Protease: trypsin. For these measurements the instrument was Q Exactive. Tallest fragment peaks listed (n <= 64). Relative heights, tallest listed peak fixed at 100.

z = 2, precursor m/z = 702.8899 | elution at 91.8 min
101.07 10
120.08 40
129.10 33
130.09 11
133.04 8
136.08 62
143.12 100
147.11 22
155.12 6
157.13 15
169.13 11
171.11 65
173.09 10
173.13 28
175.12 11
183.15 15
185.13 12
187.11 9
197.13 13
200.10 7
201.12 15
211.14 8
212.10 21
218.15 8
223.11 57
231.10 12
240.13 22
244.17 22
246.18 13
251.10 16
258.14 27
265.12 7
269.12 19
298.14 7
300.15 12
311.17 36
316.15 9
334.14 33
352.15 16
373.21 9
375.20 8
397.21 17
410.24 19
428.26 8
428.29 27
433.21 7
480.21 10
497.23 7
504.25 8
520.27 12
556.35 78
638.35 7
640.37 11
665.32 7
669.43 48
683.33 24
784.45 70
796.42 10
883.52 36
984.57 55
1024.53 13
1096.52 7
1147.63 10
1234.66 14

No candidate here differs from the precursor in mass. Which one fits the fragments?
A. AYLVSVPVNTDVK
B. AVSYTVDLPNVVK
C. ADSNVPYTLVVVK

Chosen: B (AVSYTVDLPNVVK). b and y ions matched to peaks: 2 for A, 11 for B and 2 for C.

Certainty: firm, 99%
Labelled peaks: 129.10 (y1-H2O) | 130.09 (y1-NH3) | 136.08 (immonium Y) | 143.12 (a2) | 147.11 (y1) | 171.11 (b2) | 173.13 (int(TV-CO)) | 183.15 (int(LP-CO)) | 187.11 (int(VS)) | 201.12 (int(TV)) | 211.14 (int(LP)) | 212.10 (int(PN)) | 223.11 (int(SY-CO)) | 240.13 (b3-H2O) | 246.18 (y2) | 251.10 (int(SY)) | 258.14 (b3) | 265.12 (int(YT)) | 298.14 (int(TVD-H2O)) | 311.17 (int(PNV)) | 316.15 (int(TVD)) | 334.14 (int(SYT-H2O)) | 352.15 (int(SYT)) | 410.24 (int(PNVV)) | 504.25 (b5-H2O) | 556.35 (y5) | 669.43 (y6) | 784.45 (y7) | 883.52 (y8) | 984.57 (y9) | 1147.63 (y10) | 1234.66 (y11)